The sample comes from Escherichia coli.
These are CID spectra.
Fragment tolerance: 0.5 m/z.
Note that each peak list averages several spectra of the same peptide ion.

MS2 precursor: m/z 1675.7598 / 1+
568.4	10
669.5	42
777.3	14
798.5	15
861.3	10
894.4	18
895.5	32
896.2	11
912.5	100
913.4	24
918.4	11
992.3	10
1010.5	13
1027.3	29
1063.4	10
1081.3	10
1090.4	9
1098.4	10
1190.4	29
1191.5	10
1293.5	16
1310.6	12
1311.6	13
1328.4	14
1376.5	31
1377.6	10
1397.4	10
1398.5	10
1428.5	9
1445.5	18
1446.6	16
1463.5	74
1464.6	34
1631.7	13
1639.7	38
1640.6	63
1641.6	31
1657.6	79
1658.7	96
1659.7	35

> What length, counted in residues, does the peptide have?
Length: 14 residues.

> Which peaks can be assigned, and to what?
{"669.5": "y6", "912.5": "y8 +NE", "1027.3": "y9 +D", "1190.4": "y10 +Y", "1376.5": "y11 +W", "1463.5": "y12 +S", "1328.4": "b11", "894.4": "y8-H2O", "1445.5": "y12-H2O", "1090.4": "b9-H2O", "1310.6": "b11-H2O", "1397.4": "b12-H2O", "1657.6": "precursor-H2O", "1658.7": "precursor-NH3", "913.4": "y8 M+1", "1191.5": "y10 M+1", "1377.6": "y11 M+1", "1446.6": "y12-H2O M+1", "1464.6": "y12 M+1"}

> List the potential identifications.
{"LVSWYDNETGYSNK": "very strong"}

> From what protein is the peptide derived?
Glyceraldehyde-3-phosphate dehydrogenase A (gapA, P0A9B2), residues 308 to 321.